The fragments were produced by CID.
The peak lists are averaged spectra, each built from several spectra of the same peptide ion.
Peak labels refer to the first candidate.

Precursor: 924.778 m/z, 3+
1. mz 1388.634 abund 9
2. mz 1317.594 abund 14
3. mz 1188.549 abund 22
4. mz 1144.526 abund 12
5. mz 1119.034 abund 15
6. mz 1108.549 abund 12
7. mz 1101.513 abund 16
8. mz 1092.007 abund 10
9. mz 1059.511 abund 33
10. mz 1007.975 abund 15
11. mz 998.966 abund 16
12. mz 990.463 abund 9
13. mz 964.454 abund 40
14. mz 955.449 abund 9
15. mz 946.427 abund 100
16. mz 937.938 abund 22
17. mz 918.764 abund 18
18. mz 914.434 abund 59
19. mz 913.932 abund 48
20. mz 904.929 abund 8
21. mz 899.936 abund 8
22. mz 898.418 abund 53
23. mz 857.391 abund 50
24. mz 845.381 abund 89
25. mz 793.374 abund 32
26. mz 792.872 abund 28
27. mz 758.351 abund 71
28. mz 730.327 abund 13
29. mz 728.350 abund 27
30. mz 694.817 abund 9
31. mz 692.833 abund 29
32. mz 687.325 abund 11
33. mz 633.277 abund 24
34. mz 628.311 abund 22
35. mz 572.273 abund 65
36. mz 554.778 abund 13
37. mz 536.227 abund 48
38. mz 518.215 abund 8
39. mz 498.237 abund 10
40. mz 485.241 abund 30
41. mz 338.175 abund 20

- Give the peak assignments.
  y2 = 338.175 | y3 = 485.241 | y4 = 572.273 | y5 = 758.351 | y6 = 845.381 | y7 = 946.427 | y8 = 1059.511 | y9 = 1188.549 | y10 = 1317.594 | y11 = 1388.634 | y11(2+) = 694.817 | y15(2+) = 937.938 | y19(2+) = 1119.034 | b4 = 536.227 | b5 = 633.277 | b6 = 730.327 | b8 = 898.418 | b9(2+) = 498.237 | b10 = 1108.549 | b10(2+) = 554.778 | b11(2+) = 628.311 | b12(2+) = 692.833 | b13(2+) = 728.350 | b14(2+) = 792.872 | b15(2+) = 857.391 | b16(2+) = 913.932 | b17(2+) = 964.454 | b18(2+) = 1007.975 | b20(2+) = 1144.526 | b4-H2O = 518.215 | b16-H2O(2+) = 904.929 | b17-H2O(2+) = 955.449 | b18-H2O(2+) = 998.966 | b19-H2O(2+) = 1092.007 | precursor-H2O(3+) = 918.764 | int PLFEAE = 687.325 | b14(2+) isotope = 793.374 | b16(2+) isotope = 914.434

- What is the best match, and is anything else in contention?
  {"DYKEPPPAPLFEAEELTSWSFYR": "99%"}

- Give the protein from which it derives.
  Aquaporin PIP1-5 (PIP1-5, Q9AR14), residues 32 to 54.